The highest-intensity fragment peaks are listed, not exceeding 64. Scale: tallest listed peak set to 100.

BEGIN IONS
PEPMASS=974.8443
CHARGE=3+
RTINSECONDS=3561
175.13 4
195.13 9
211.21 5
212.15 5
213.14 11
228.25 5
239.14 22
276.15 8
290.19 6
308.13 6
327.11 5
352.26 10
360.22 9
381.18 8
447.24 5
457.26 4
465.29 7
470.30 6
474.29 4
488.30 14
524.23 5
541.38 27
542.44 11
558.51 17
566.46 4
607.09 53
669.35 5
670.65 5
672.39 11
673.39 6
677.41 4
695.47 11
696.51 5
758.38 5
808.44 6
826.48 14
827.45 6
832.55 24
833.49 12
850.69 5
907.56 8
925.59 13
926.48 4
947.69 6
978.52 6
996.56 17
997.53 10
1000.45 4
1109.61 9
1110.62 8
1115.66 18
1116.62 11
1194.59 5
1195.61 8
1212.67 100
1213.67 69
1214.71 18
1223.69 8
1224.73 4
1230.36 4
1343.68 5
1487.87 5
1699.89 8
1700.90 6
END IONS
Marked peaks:
  175.13 y1 +R
  276.15 y2 +T
  541.38 y5 +PPA
  669.35 y6 +K
  832.55 y7 +Y
  947.69 y8 +D
  474.29 y8²⁺
  1115.66 y10 +PA
  558.51 y10²⁺
  1212.67 y11 +P
  607.09 y11²⁺
  1487.87 y13 +FK
  1699.89 y15 +PD
  850.69 y15²⁺
  239.14 b2 +HT
  352.26 b3 +L
  465.29 b4 +I
  566.46 b5 +T
  695.47 b6 +E
  826.48 b7 +M
  925.59 b8 +V
  996.56 b9 +A
  1109.61 b10 +L
  1223.69 b11 +N
  447.24 b4-H2O
  677.41 b6-H2O
  808.44 b7-H2O
  978.52 b9-H2O
  211.21 a2
  907.56 y16²⁺ or b8-H2O
  542.44 y5 M+1
  696.51 b6 M+1
  827.45 b7 M+1
  833.49 y7 M+1
  926.48 b8 M+1
  997.53 b9 M+1
  1116.62 y10 M+1
  1213.67 y11 M+1
  1224.73 b11 M+1
  1700.90 y15 M+1
Peptide: HTLITEMVALNPDFKPPADYKPPATR
Certainty: 99%
Other possibilities: n/a
Modified residues: none
Elemental formula: C133H208N34O38S
Calculated mass: 2921.5109 Da
Mass error: +0.0 ppm
Explained intensity: 77%
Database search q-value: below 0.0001
Protein: Splicing factor 1 (Sf1, Q64213)
Taxon: Mus musculus
Measured neutral mass: 2921.511 Da
Order taken from the database: H1-T2, P12-D13, F14-K15, P17-A18, P22-A24

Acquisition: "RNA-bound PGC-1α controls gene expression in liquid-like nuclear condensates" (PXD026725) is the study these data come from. Species: Mus musculus. Peptides were produced with trypsin as the protease. Fragments were measured at unit resolution, so match them within 0.5 m/z.